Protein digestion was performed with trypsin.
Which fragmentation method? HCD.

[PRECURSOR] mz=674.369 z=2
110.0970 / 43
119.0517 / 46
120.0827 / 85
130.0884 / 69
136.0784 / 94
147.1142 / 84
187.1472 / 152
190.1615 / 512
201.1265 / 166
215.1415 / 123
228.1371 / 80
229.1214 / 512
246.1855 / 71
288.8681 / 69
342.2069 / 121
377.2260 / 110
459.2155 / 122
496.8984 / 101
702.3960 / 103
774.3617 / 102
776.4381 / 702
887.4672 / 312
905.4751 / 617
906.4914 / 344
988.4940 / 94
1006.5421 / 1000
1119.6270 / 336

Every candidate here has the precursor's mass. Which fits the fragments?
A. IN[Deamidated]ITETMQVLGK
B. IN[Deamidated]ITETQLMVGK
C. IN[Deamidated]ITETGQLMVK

The peptide is IN[Deamidated]ITETGQLMVK (C). Matching b and y ions: 7 for A, 7 for B and 9 for C.

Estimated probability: 99%
Peak annotations: y1 +K 147.11, y2 +V 246.19, y3 +M 377.23, y7 776.44, y8 +E 905.48, y9 +T 1006.54, y10 +I 1119.63, b2 +IN[Deamidated] 229.12, b3 +I 342.21, y1-NH3 130.09, y8-H2O 887.47, a2 201.13, internal IT-CO 187.15, internal IT 215.14, internal N[Deamidated]ITE 459.22